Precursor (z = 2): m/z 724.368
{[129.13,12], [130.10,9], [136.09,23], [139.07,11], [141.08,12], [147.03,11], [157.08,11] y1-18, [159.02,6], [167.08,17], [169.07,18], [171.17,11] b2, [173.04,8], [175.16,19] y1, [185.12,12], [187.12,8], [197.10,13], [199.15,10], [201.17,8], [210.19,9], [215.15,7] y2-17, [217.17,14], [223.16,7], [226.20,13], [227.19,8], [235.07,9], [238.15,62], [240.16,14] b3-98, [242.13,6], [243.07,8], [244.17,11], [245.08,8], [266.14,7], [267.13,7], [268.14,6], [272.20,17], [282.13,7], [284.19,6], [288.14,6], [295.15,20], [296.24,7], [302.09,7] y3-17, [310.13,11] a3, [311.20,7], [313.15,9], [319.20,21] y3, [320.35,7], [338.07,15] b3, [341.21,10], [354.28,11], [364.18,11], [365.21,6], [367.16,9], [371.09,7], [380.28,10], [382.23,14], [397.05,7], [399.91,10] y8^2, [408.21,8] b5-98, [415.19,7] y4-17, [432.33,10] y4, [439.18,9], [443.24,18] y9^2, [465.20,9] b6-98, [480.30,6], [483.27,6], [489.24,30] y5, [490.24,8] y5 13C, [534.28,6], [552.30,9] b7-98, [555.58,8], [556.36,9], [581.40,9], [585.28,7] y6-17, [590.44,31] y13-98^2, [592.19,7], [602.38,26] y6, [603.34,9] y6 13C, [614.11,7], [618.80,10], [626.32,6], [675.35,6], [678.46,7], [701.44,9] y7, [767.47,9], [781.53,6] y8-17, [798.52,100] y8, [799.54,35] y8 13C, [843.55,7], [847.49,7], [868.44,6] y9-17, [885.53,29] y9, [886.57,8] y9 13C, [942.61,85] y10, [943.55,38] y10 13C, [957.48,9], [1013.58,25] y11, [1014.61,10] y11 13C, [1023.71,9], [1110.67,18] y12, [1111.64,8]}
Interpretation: LGS[Phospho]PAGSPVLGISGR
ID confidence: secure
Intensity explained: 50%
Cleavages seen: 12 of 14
Observed mass: 1446.721 Da
Residues whose order the peaks leave open: L1-G2, S13-G14

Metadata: Organism: Mus musculus. Run on Orbitrap Fusion Lumos. Fragment m/z values are accurate only to about 0.5.